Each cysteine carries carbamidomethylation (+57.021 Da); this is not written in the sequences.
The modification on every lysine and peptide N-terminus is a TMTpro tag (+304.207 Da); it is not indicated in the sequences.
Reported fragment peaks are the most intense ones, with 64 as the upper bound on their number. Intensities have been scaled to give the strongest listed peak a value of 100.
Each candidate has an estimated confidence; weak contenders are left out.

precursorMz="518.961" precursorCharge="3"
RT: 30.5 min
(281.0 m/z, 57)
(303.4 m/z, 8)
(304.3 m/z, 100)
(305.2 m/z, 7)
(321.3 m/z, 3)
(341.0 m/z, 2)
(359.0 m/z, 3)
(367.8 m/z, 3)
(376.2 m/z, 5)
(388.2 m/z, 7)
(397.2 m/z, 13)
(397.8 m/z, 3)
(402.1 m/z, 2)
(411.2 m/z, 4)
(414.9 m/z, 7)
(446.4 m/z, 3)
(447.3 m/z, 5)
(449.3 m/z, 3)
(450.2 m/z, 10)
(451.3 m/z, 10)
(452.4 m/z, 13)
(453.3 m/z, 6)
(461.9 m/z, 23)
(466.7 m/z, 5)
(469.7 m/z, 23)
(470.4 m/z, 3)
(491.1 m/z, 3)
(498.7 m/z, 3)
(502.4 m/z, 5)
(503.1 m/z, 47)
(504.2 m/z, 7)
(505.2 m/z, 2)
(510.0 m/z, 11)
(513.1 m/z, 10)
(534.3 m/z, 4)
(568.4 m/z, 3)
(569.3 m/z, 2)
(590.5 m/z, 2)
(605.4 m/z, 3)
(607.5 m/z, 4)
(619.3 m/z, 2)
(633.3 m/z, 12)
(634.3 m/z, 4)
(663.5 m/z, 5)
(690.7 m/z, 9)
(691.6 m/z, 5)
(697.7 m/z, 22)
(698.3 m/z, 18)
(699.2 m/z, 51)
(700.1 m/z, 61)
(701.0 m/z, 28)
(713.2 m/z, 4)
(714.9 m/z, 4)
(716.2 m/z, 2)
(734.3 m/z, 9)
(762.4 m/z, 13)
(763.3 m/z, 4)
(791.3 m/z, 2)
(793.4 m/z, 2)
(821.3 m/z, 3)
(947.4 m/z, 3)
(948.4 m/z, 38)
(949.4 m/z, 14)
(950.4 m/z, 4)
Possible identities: {"AQEEADKR": "95%"}
Mods: only the fixed ones; Chemical formula: C53[13C]14H113N15[15N]4O22; Calculated mass: 1553.8659 Da; From protein: MAP7 domain-containing protein 3 (MAP7D3, Q8IWC1); Location: 686-693
Assigned peaks: 607.5 y2 | 304.3 y2²⁺ | 793.4 y4 | 397.2 y4²⁺ | 461.9 y5²⁺ | 376.2 b1 | 633.3 b3 | 762.4 b4 | 948.4 b6 | 690.7 b7²⁺ | 605.4 a3 | 513.1 parent-H2O³⁺ | 634.3 b3 M+1 | 763.3 b4 M+1 | 949.4 b6 M+1

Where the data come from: The specimen is from Homo sapiens. The sample was digested using trypsin. MS instrument: Q Exactive HF | fragmentation: CID. MS2 resolution: low (0.5 m/z tolerance).